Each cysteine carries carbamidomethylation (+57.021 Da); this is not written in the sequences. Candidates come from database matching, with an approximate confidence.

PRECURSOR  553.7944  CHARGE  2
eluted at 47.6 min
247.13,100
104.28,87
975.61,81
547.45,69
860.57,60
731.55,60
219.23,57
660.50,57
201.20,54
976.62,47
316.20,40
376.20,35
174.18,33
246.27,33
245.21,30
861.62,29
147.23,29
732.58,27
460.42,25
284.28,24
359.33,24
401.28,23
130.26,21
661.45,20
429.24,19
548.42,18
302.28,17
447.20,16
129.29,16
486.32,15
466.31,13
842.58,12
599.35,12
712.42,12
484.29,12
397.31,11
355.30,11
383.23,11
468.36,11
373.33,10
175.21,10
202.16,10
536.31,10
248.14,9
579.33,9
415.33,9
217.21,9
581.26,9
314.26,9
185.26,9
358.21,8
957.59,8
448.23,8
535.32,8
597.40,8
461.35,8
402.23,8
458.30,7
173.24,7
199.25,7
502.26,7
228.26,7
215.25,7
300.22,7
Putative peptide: MDEALSTLVK (confident)
Calculated monoisotopic mass: 1105.5689 Da | Precursor error: +4.8 ppm | Share of listed intensity explained: 57% | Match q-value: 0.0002 | Protein: Uncharacterized protein (Tb10.26.0630, Q389K6) | Species: Trypanosoma brucei | Precursor neutral mass: 1105.574 Da | Residues whose order the peaks leave open: none
Peak annotations:
147.23,y1
219.23,a2
228.26,y2-H2O
246.27,y2
247.13,b2
358.21,b3-H2O
359.33,y3
376.20,b3
429.24,b4-H2O
447.20,b4
460.42,y4
461.35,y4 M+1
547.45,y5
548.42,y5 M+1
660.50,y6
661.45,y6 M+1
731.55,y7
732.58,y7 M+1
842.58,y8-H2O
860.57,y8
861.62,y8 M+1
957.59,y9-H2O
975.61,y9
976.62,y9 M+1

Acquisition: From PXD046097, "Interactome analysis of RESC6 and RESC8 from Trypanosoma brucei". Source organism: Trypanosoma brucei. Biotin labelling (100 µM, 20 min), mitochondrial isolation, streptavidin bead pulldown, SDS-aided on-bead precipitation and trypsin digestion; nano-LC on a 65 cm CSH C18 column, Orbitrap Fusion Lumos, DDA with HCD and ion trap MS2. Recorded for this sample: strain: procyclic form 29-13; material: mitochondrial extract; extract: streptavidin pulldown of biotinylated proteins; genotype: RESC6-TurboID, RESC14 RNAi. The protein sample was treated with trypsin for digestion. How were the spectra acquired? On Orbitrap Fusion Lumos, using HCD. Fragment masses are of low resolution, good to about 0.5 m/z.